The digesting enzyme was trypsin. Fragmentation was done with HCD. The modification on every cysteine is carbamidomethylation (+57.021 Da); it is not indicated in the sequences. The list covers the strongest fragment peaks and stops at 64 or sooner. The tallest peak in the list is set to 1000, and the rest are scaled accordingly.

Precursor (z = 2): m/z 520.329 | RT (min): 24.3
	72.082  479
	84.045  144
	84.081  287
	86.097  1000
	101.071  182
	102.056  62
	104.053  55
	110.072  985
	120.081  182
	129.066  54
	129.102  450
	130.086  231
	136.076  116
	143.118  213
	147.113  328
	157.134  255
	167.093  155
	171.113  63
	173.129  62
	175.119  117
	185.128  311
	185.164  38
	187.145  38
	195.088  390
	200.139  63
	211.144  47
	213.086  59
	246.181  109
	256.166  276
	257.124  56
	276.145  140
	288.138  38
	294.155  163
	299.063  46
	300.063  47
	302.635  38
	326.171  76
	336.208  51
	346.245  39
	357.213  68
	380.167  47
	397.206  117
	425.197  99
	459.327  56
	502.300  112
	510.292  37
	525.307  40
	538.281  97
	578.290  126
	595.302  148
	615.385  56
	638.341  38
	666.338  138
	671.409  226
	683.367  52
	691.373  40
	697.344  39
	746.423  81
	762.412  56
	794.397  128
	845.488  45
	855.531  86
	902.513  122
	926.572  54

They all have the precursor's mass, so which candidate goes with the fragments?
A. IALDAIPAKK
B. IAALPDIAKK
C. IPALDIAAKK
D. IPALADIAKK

B; IAALPDIAKK. The matched b and y ions number 5 for A, 9 for B, 5 for C and 5 for D.

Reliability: firm
What each peak is:
| m/z | ion |
|---|---|
| 84.08 | imm(K-NH3) |
| 86.10 | imm(L/I) |
| 129.10 | y1-H2O |
| 130.09 | y1-NH3 |
| 147.11 | y1 |
| 157.13 | a2 |
| 185.13 | b2 |
| 256.17 | b3 |
| 326.17 | internal LPD |
| 336.21 | y6 2+ |
| 346.25 | y3 |
| 397.21 | internal ALPD |
| 459.33 | y4 |
| 525.31 | internal PDIAK |
| 671.41 | y6 |
| 855.53 | y8 |
| 926.57 | y9 |
Probably mixed in: HGVMIGAQVK [z=2] - b2 195.09, y2 246.18, b3 294.16, b4 425.20, y5 502.30, b5 538.28, b6 595.30, y6 615.39, b7 666.34, y7 746.42, b8 794.40, y8 845.49, y9 902.51